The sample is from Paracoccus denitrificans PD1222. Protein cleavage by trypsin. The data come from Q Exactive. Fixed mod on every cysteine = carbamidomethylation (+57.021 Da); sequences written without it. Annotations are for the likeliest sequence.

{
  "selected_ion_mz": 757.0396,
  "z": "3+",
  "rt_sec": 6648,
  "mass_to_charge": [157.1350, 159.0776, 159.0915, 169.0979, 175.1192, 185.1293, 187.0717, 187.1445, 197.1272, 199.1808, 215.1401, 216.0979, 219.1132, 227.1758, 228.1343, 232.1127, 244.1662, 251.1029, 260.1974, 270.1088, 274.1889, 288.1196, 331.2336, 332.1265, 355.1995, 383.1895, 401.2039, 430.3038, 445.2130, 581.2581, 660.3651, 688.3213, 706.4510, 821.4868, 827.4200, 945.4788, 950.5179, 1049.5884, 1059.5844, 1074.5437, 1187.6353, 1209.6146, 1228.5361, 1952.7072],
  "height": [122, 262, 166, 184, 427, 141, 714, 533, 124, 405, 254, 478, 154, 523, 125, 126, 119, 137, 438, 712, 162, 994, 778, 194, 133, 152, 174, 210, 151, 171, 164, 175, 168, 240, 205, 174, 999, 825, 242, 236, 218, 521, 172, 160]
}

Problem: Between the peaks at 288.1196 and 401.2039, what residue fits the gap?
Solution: The peaks are 113.0843 apart, matching leucine or isoleucine (L/I) with residue mass 113.0841.

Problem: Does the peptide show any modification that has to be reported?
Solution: Yes, specifically oxidation on M9.

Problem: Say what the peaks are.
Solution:
260.1974  y2
331.2336  y3
430.3038  y4
706.4510  y6
950.5179  y8
1049.5884  y9
1209.6146  y10
827.4200  y14++
187.0717  b2
288.1196  b3
401.2039  b4
270.1088  b3-H2O
383.1895  b4-H2O
159.0776  a2
157.1350  int. AL-CO
185.1293  int. AL
187.1445  int. TI-CO
197.1272  int. TI-H2O
215.1401  int. TI
216.0979  int. NT
228.1343  int. IN
332.1265  int. PSM(+15.99)
445.2130  int. PSM(+15.99)L

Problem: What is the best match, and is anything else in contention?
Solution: GETINTPSM(+15.99)LCVEDYLVALK (99%)

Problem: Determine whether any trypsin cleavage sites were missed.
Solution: None present.

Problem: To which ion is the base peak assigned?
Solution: m/z 950.5179 is y8: the last 8 residues (EDYLVALK), charge 1+.